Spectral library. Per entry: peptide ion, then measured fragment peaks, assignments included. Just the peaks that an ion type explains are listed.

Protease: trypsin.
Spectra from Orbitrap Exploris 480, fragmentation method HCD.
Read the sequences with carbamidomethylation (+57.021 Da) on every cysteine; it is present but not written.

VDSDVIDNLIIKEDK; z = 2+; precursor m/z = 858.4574
Mz 129.102 Int 44 = y1-H2O
Mz 130.086 Int 13 = y1-NH3
Mz 147.113 Int 43 = y1
Mz 187.108 Int 15 = a2
Mz 215.103 Int 38 = b2
Mz 262.140 Int 25 = y2
Mz 302.134 Int 19 = b3
Mz 318.093 Int 21 = int. DSD
Mz 373.172 Int 17 = y3-H2O
Mz 391.182 Int 22 = y3
Mz 399.148 Int 20 = b4-H2O
Mz 417.160 Int 82 = b4
Mz 488.234 Int 26 = a5
Mz 516.228 Int 37 = b5
Mz 519.278 Int 47 = y4
Mz 632.366 Int 35 = y5
Mz 751.408 Int 52 = y13++
Mz 808.922 Int 31 = y14++
Mz 849.447 Int 38 = precursor-H2O++
Mz 849.947 Int 50 = precursor-NH3++
Mz 971.470 Int 18 = b9
Mz 972.577 Int 32 = y8
Mz 1066.542 Int 15 = b10-H2O
Mz 1087.597 Int 80 = y9
Mz 1197.639 Int 14 = b11
Mz 1200.684 Int 100 = y10
Mz 1299.746 Int 18 = y11
Mz 1501.821 Int 13 = y13
Confidence in the match: confident

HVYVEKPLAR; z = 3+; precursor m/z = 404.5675
Mz 102.055 Int 13 = Imm-E
Mz 110.071 Int 42 = Imm-H
Mz 112.087 Int 2 = Imm-R-NH3
Mz 136.076 Int 14 = Imm-Y
Mz 158.092 Int 5 = y1-NH3
Mz 175.119 Int 84 = y1
Mz 209.139 Int 25 = a2
Mz 228.649 Int 47 = y4++
Mz 237.135 Int 29 = b2
Mz 246.155 Int 7 = y2
Mz 292.697 Int 3 = y5++
Mz 359.239 Int 16 = y3
Mz 382.184 Int 11 = b3-H2O
Mz 398.566 Int 3 = precursor-H2O+++
Mz 398.897 Int 7 = precursor-NH3+++
Mz 400.198 Int 21 = b3
Mz 406.753 Int 3 = y7++
Mz 439.268 Int 4 = y4-NH3
Mz 456.292 Int 100 = y4
Mz 471.272 Int 4 = a4
Mz 499.267 Int 19 = b4
Mz 537.820 Int 8 = y9++
Mz 584.387 Int 8 = y5
Mz 600.313 Int 5 = a5
Mz 628.313 Int 21 = b5
Mz 713.431 Int 7 = y6
Mz 756.397 Int 4 = b6
Confidence in the match: confident

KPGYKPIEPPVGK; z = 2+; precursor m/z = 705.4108
Mz 101.107 Int 4 = a1
Mz 129.102 Int 37 = y1-H2O
Mz 130.086 Int 5 = y1-NH3
Mz 136.076 Int 10 = Imm-Y
Mz 147.113 Int 12 = y1
Mz 155.082 Int 3 = int. PG
Mz 186.124 Int 5 = y2-H2O
Mz 204.134 Int 38 = y2
Mz 209.130 Int 3 = b2-NH3
Mz 226.155 Int 16 = b2
Mz 227.104 Int 3 = int. EP
Mz 265.167 Int 4 = b3-H2O
Mz 283.177 Int 2 = b3
Mz 292.167 Int 2 = int. YK
Mz 294.182 Int 4 = int. PPV
Mz 318.144 Int 11 = int. PGY
Mz 400.255 Int 12 = y4
Mz 446.240 Int 19 = b4
Mz 497.307 Int 100 = y5
Mz 505.786 Int 10 = b9++
Mz 554.313 Int 17 = b10++
Mz 574.336 Int 24 = b5
Mz 592.837 Int 5 = y11++
Mz 594.846 Int 3 = b11-H2O++
Mz 603.846 Int 23 = b11++
Mz 608.340 Int 3 = y6-H2O
Mz 626.354 Int 5 = y6
Mz 632.359 Int 14 = b12++
Mz 641.363 Int 63 = y12++
Mz 784.475 Int 5 = b7
Mz 836.486 Int 47 = y8
Mz 895.505 Int 6 = b8-H2O
Mz 913.513 Int 70 = b8
Mz 964.586 Int 11 = y9
Mz 1010.566 Int 7 = b9
Mz 1127.643 Int 6 = y10
Mz 1184.666 Int 18 = y11
Mz 1206.687 Int 22 = b11
Mz 1263.716 Int 7 = b12
Mz 1281.720 Int 18 = y12
Confidence in the match: confident